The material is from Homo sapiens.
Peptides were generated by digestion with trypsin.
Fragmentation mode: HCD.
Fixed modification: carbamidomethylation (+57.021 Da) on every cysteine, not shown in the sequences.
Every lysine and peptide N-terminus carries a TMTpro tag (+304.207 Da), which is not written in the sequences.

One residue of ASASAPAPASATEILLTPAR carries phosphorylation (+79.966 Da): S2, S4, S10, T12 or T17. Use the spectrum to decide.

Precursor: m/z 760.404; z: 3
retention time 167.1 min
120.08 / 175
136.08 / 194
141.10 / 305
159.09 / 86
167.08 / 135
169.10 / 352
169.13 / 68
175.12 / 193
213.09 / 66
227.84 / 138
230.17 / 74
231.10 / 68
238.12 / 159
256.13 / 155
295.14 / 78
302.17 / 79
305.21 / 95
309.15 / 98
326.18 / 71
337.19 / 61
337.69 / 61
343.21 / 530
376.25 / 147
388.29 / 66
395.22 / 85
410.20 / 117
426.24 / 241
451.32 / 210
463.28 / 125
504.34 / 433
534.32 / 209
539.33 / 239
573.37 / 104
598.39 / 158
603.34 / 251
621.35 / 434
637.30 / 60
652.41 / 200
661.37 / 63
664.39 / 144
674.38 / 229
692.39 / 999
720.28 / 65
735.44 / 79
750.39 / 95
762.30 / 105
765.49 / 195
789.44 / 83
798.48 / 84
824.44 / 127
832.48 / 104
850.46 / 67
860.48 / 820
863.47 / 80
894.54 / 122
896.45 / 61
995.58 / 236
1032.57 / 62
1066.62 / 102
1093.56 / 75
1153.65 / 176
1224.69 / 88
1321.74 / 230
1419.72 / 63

The modified site is T17, giving ASASAPAPASATEILLT[+79.9663]PAR. ion(s): y5 at 637.30, y6 at 750.39 and y7 at 863.47 | fits: T17 | does not fit: T12. The ion evidence from y6 at 750.39, y7 at 863.47 and y9 at 1093.56 matches a modified T17 and not a modification on S10. T17, not S4, is consistent with b4 at 621.35, b5 at 692.39 and b7 at 860.48.

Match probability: 99%
Annotation:
ion	m/z
b5	692.39
b7	860.48
y3	343.21
b4	621.35
internal AP	169.10
internal AP-CO	141.10
b4-H2O	603.34
y4-H3PO4	426.24
y5-H3PO4	539.33
y9-H3PO4	995.58
y13-H3PO4	1321.74
b5-H2O	674.38
b3	534.32
y6-H3PO4	652.41
y7-H3PO4	765.49
y1	175.12
y11-H3PO4	1153.65
internal SAP-H2O	238.12
internal SAP	256.13
b1	376.25
a5	664.39
b2	463.28
y8-H3PO4	894.54
a7	832.48
y10-H3PO4	1066.62
tag ion	305.21
y6	750.39
y12-H3PO4	1224.69
b6	789.44
y7	863.47
y9	1093.56
y3-NH3	326.18
internal TE	231.10
internal TE-H2O	213.09
y13	1419.72
y13-H3PO4(2+)	661.37
internal APAP	337.19
y5	637.30